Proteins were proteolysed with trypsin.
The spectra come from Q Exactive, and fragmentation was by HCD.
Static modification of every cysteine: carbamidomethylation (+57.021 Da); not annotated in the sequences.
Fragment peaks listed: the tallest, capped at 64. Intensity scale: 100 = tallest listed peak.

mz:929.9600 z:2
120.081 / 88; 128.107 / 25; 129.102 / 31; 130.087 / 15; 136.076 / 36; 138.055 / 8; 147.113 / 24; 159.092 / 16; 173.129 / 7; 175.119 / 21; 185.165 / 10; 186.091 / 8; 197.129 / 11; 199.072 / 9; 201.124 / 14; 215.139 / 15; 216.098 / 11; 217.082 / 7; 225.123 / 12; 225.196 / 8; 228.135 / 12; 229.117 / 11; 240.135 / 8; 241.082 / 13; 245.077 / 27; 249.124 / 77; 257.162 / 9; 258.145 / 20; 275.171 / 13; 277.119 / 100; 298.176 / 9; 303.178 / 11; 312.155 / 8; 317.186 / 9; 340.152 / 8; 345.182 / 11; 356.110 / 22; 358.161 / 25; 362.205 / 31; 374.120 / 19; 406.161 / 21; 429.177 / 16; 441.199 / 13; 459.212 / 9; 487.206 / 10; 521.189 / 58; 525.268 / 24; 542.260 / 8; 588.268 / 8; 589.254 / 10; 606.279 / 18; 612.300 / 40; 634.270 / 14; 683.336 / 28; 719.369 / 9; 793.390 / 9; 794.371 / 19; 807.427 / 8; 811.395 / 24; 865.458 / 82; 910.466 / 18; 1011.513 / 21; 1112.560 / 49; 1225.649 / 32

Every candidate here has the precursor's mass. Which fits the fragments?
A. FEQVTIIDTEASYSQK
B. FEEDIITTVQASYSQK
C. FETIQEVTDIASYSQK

B, peptide FEEDIITTVQASYSQK. Matched b and y fragment ions: 7 for A, 15 for B and 7 for C.

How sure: 0.99
Annotation: {"imm. F": 120.081, "y1-H2O": 129.102, "y1-NH3": 130.087, "imm. Y": 136.076, "y1": 147.113, "int. TV-CO": 173.129, "int. IT-H2O": 197.129, "int. TV": 201.124, "int. IT": 215.139, "int. SQ": 216.098, "int. ED-CO": 217.082, "int. VQ": 228.135, "int. DI": 229.117, "int. ED": 245.077, "a2": 249.124, "y2-H2O": 257.162, "y2-NH3": 258.145, "y2": 275.171, "b2": 277.119, "int. EDI-H2O": 340.152, "int. EED-H2O": 356.110, "int. EDI": 358.161, "y3": 362.205, "int. EED": 374.120, "b3": 406.161, "int. EEDI": 487.206, "b4": 521.189, "y4": 525.268, "a5": 606.279, "y5": 612.300, "b5": 634.270, "y6": 683.336, "y7-H2O": 793.390, "y7-NH3": 794.371, "y7": 811.395, "y8": 910.466, "y9": 1011.513, "y10": 1112.560, "y11": 1225.649}